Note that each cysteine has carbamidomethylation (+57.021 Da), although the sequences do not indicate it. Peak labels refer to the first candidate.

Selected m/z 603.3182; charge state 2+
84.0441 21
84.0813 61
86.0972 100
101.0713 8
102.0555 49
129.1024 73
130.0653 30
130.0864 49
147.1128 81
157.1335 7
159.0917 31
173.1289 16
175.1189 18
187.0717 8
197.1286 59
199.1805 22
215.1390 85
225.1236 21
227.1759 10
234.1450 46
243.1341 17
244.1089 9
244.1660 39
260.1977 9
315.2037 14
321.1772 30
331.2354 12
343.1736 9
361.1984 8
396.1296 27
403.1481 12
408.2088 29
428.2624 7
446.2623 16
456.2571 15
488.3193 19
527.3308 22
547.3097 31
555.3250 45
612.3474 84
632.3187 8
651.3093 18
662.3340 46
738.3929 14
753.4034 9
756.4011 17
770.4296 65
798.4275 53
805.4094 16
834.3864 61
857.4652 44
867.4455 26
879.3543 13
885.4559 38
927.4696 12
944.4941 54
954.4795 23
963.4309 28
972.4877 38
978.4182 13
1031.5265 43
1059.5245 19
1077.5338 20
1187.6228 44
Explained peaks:
86.0972: immonium L/I
612.3474: b6
147.1128: y1
129.1024: y1-H2O
770.4296: a7
84.0813: immonium K-NH3
944.4941: a9
798.4275: b7
130.0864: y1-NH3
102.0555: immonium E
234.1450: y2
555.3250: b5
857.4652: a8
1031.5265: a10
885.4559: b8
972.4877: b9
159.0917: immonium W
321.1772: y3
408.2088: y4
867.4455: b8-H2O
954.4795: b9-H2O
527.3308: a5
84.0441: immonium E-H2O
1059.5245: b10
651.3093: y6
456.2571: b4
343.1736: b3
428.2624: a4
Best candidate: RGELVGWSSSK
Match confidence: 0.99
Bonds covered: 8 of 10 | Neutral mass: 1204.622 Da | Order not fixed by the main ion series: R1-E3

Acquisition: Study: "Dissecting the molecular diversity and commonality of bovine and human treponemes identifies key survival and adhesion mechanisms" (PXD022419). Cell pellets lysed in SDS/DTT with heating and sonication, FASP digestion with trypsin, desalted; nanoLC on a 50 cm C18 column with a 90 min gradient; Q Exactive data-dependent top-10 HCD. Sample details: organism: Treponema phagedenis; material: cell pellet. The digest was prepared with trypsin. MS instrument: Q Exactive.